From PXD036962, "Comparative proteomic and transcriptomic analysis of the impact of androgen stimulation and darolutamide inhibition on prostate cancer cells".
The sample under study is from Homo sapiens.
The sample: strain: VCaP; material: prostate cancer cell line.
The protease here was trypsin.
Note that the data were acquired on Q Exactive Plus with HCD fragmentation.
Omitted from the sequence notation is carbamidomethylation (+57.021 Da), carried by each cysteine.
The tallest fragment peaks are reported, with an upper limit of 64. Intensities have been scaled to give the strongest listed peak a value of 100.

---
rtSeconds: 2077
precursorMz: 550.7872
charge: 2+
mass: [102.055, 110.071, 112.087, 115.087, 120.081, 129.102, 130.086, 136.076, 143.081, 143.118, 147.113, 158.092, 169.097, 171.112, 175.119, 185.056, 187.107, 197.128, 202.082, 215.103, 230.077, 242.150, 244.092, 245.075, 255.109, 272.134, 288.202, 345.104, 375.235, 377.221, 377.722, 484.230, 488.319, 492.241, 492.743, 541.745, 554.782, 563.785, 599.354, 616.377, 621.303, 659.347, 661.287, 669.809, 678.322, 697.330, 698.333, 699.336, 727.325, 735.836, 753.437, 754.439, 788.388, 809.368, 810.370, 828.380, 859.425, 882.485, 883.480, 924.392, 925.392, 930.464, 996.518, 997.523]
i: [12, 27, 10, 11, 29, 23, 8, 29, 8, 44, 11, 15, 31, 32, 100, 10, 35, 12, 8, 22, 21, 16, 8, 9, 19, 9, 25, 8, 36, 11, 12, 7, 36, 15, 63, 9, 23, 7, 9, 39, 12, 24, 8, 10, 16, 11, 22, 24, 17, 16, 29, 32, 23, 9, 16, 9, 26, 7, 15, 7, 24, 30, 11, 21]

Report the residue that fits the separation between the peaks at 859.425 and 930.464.
Observed 71.039, residue mass 71.037, matched to alanine (A).

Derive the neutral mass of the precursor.
It is 1099.560 Da, since (m/z − 1.00728) × 2 gives that value.

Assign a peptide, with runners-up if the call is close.
GLAAENQELR - 99%

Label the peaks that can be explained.
102.055 imm E | 112.087 imm R-NH3 | 143.118 a2 | 158.092 y1-NH3 | 171.112 b2 | 175.119 y1 | 242.150 b3 | 288.202 y2 | 659.347 y5 | 788.388 y6 | 859.425 y7 | 930.464 y8